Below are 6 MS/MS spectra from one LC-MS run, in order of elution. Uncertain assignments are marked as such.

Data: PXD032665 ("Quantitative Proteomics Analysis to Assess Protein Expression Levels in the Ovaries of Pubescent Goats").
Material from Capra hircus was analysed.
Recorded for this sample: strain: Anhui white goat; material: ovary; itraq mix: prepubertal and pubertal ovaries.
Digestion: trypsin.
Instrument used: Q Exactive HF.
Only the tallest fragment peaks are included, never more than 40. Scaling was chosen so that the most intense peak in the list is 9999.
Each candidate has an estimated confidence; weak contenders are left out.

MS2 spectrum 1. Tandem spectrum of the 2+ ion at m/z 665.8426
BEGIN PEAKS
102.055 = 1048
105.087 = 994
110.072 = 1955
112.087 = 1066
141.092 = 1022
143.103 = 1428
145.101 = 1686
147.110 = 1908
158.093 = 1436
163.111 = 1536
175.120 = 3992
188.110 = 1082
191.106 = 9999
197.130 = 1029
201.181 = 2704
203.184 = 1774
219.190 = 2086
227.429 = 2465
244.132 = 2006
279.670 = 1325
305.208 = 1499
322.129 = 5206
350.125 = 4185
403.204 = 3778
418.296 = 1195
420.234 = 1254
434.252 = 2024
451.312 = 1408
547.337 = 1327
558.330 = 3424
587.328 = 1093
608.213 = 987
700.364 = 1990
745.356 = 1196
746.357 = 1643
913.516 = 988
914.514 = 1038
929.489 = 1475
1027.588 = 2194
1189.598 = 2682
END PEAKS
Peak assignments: no ion series assigned
Candidate: no reliable match

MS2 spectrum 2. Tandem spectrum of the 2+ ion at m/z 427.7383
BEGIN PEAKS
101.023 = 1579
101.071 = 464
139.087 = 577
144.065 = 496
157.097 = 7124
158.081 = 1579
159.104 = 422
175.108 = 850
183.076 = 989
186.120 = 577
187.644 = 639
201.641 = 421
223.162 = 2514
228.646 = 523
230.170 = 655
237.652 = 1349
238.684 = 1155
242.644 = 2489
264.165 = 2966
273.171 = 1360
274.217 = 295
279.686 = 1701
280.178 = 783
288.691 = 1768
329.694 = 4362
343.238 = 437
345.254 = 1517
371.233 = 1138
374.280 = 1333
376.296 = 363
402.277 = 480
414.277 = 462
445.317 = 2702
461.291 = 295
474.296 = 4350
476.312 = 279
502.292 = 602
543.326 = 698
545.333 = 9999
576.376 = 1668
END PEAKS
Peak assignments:
157.097  a2
Candidate: (+42.01)-AALGEPVR
Chance of being right: 50%

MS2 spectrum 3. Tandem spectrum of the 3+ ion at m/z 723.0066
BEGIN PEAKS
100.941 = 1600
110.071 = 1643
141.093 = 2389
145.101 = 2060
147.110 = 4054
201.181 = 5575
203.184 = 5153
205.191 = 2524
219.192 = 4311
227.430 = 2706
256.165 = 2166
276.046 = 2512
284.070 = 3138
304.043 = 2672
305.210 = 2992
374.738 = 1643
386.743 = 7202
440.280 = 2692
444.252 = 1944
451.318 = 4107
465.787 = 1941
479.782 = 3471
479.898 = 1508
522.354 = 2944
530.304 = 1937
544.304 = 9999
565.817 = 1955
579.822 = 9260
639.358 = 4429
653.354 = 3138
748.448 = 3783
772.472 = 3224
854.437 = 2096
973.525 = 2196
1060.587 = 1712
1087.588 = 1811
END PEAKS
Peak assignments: no ion series assigned
Candidate: no confident match

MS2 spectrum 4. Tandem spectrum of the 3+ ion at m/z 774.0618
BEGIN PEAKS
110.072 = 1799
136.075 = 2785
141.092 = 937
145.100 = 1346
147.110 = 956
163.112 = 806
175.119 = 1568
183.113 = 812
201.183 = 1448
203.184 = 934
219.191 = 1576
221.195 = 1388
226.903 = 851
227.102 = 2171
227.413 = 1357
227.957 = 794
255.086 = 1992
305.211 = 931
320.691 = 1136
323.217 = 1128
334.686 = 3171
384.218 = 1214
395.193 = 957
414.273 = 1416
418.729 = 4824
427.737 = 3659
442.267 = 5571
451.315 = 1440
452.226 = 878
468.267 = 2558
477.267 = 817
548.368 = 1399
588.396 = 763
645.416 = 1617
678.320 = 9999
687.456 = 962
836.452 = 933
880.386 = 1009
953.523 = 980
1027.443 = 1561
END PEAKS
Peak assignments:
175.119  y1 +R
452.226  y3 +YN
678.320  y5 +PE
880.386  y7 +SD
1027.443  y8 +F
442.267  b1 +(+304.21)-H
334.686  b3++ +PE
384.218  b4++ +V
427.737  b5++ +S
953.523  b6 +V
477.267  b6++
836.452  b5-H2O
418.729  b5-H2O++
468.267  b6-H2O++
414.273  a1
227.102  int. PE
110.072  immonium H
136.075  immonium Y
305.211  intact tag
Candidate: (+304.21)-HPEVSVLNIFSDPEYNR
Chance of being right: 98%

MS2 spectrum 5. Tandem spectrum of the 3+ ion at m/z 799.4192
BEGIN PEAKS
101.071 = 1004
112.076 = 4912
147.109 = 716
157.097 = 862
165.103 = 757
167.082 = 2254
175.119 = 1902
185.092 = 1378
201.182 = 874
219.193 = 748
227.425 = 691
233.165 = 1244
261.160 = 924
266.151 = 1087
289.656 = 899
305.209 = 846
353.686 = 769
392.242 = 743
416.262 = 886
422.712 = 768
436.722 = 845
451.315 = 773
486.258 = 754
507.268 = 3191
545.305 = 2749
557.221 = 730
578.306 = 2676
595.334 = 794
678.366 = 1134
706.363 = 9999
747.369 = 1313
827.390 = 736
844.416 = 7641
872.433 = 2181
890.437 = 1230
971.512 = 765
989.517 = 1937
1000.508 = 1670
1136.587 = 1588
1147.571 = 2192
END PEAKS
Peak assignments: no ion series assigned
Candidate: unassigned

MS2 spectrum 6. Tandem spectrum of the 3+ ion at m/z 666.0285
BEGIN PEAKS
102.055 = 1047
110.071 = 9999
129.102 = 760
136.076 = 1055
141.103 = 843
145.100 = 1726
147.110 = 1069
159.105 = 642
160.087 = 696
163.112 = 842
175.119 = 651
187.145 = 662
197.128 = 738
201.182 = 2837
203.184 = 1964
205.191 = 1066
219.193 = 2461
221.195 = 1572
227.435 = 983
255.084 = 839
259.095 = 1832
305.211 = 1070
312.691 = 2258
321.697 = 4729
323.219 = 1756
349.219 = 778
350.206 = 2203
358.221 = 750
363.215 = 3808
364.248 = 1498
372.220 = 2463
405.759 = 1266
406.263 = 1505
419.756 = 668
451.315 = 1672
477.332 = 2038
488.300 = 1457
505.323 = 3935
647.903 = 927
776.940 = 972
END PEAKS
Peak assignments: no ion series assigned
Candidate: unidentified